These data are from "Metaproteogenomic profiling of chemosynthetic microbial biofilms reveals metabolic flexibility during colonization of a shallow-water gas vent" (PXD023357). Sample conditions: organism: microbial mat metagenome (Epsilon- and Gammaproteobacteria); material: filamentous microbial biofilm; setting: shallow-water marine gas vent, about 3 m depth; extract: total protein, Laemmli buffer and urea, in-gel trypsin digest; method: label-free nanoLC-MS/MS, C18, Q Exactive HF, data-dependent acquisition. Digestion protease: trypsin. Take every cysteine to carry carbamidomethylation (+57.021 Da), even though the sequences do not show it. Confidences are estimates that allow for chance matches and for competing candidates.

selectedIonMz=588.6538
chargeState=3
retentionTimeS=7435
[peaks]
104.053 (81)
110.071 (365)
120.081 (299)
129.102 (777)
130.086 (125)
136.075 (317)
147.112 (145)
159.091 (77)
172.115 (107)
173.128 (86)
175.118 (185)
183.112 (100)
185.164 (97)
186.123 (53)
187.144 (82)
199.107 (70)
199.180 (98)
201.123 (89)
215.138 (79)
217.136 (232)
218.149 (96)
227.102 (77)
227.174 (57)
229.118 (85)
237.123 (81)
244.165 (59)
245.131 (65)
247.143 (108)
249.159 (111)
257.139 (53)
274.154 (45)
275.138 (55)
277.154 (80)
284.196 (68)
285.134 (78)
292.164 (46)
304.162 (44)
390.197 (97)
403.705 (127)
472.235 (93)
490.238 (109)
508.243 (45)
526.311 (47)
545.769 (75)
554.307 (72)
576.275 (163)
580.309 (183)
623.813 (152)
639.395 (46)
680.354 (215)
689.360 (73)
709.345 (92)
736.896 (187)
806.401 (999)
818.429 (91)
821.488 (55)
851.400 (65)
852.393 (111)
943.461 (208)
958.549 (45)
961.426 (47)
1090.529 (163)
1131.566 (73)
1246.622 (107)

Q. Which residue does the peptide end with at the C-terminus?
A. Arginine, i.e. R.

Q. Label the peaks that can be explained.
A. 175.118 (y1), 304.162 (y2), 580.309 (y4), 709.345 (y5), 806.401 (y6), 403.705 (y6(2+)), 943.461 (y7), 472.235 (y7(2+)), 1090.529 (y8), 545.769 (y8(2+)), 1246.622 (y10), 623.813 (y10(2+)), 680.354 (y11(2+)), 736.896 (y12(2+)), 818.429 (y13(2+)), 292.164 (b2), 821.488 (b7), 958.549 (b8), 274.154 (b2-H2O), 275.138 (b2-NH3), 199.107 (int(PE-CO)), 199.180 (int(LL-CO)), 227.102 (int(PE)), 227.174 (int(LL)), 247.143 (int(VF)), 249.159 (int(YL-CO)), 257.139 (int(FH-CO)), 277.154 (int(YL)), 284.196 (int(LLG)), 285.134 (int(FH)), 110.071 (imm H), 120.081 (imm F), 136.075 (imm Y)

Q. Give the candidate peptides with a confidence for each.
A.
- KYLLGVFHPEYIER (confidence 0.99)

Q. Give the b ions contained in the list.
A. b2, b7 and b8.